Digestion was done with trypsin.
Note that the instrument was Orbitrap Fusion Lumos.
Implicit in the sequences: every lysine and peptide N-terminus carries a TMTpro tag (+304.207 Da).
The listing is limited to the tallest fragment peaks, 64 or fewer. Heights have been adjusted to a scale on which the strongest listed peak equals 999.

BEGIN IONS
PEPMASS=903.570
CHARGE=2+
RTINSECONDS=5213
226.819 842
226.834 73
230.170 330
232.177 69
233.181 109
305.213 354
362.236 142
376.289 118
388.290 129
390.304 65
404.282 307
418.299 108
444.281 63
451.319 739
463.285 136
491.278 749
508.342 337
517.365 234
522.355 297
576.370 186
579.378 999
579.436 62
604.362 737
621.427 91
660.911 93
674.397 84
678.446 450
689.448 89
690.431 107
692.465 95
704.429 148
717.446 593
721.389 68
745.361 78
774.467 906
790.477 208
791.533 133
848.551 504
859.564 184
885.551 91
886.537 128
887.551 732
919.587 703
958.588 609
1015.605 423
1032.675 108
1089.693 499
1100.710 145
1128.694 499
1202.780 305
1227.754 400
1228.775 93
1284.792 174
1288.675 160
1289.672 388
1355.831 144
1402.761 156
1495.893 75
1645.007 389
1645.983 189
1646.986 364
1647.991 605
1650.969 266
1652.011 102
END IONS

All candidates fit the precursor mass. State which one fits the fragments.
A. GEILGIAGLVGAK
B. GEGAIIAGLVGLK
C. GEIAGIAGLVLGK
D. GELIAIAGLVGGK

Candidate A, GEILGIAGLVGAK. The counts of b and y ions that match are 22 for A, 5 for B, 8 for C and 9 for D.

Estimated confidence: 99%
Identified fragments: 451.319 y1; 522.355 y2; 579.378 y3; 678.446 y4; 791.533 y5; 848.551 y6; 919.587 y7; 1032.675 y8; 1089.693 y9; 1202.780 y10; 362.236 b1; 491.278 b2; 604.362 b3; 717.446 b4; 774.467 b5; 887.551 b6; 958.588 b7; 1015.605 b8; 1128.694 b9; 1227.754 b10; 1284.792 b11; 1355.831 b12; 463.285 a2; 576.370 a3; 689.448 a4; 305.213 cleaved tag